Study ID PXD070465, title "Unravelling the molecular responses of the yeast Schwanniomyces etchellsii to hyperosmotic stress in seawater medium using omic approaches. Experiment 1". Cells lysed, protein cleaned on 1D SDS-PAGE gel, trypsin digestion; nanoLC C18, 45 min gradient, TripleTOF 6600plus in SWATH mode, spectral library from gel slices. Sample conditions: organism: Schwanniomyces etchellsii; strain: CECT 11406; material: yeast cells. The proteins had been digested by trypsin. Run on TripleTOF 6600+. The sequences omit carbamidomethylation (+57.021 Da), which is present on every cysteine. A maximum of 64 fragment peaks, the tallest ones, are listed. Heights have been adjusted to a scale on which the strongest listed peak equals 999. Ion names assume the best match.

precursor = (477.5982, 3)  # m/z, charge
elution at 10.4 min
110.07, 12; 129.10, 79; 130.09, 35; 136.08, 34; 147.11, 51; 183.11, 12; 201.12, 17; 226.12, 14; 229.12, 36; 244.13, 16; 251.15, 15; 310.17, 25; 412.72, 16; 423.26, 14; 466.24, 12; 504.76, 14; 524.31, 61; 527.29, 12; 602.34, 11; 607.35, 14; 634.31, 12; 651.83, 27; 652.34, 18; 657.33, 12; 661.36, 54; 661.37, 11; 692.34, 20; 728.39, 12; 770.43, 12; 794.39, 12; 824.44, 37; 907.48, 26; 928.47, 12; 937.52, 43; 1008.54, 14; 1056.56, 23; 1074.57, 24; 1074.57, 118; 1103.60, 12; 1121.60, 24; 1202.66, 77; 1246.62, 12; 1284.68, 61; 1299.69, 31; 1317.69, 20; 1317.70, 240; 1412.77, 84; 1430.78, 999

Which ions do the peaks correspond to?
147.11 is y1 +K, 310.17 is y2 +Y, 423.26 is y3 +L, 524.31 is y4 +T, 661.37 is y5 +H, 824.44 is y6 +Y, 412.72 is y6^2, 937.52 is y7 +L, 1074.57 is y8 +H, 1202.66 is y9 +K, 1317.70 is y10 +D, 229.12 is b2 +ID, 607.35 is b5 +KHL, 770.43 is b6 +Y, 907.48 is b7 +H, 1008.54 is b8 +T, 504.76 is b8^2, 1121.60 is b9 +L, 1284.68 is b10 +Y, 129.10 is y1-18, 130.09 is y1-17, 1056.56 is y8-18, 1299.69 is y10-18, 1103.60 is b9-18, 201.12 is a2, 1430.78 is precursor, 251.15 is internal HL, 110.07 is imm. H, 136.08 is imm. Y

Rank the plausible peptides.
IDKHLYHTLYK (prob. 99%)

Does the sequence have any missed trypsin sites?
1 (after K3).